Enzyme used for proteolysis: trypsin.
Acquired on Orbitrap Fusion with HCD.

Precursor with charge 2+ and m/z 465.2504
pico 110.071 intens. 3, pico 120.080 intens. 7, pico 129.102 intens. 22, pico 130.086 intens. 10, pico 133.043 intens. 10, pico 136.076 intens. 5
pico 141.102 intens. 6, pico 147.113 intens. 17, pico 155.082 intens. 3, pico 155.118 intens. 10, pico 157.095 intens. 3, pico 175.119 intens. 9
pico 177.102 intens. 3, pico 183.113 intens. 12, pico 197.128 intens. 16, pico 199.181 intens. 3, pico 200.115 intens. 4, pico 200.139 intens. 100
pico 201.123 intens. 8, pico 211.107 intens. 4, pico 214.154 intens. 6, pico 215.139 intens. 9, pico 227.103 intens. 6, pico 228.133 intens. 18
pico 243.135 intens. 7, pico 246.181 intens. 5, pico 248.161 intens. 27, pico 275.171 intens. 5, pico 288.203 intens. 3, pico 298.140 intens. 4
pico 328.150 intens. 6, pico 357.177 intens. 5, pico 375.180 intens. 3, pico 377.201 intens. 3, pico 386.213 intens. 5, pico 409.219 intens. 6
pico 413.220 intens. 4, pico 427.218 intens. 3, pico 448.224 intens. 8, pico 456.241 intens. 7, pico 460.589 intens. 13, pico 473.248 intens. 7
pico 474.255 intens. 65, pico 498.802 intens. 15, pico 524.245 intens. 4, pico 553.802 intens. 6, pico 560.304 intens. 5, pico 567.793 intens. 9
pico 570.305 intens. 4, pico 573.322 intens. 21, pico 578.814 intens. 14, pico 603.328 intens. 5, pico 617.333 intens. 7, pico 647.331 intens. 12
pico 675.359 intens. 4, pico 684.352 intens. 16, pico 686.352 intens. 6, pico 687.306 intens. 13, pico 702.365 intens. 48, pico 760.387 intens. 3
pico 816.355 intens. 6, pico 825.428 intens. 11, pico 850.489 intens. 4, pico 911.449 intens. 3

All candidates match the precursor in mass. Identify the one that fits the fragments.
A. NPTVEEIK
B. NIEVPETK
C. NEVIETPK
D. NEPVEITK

B, NIEVPETK.

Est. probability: 99%
Annotated peaks:
* 147.113 = y1 +K
* 248.161 = y2 +T
* 377.201 = y3 +E
* 474.255 = y4 +P
* 573.322 = y5 +V
* 702.365 = y6 +E
* 228.133 = b2 +NI
* 357.177 = b3 +E
* 456.241 = b4 +V
* 129.102 = y1-H2O
* 130.086 = y1-NH3
* 684.352 = y6-H2O
* 211.107 = b2-NH3
* 200.139 = a2
* 197.128 = internal VP
* 215.139 = internal IE-CO
* 227.103 = internal PE
* 243.135 = internal IE
* 328.150 = internal PET
* 427.218 = internal VPET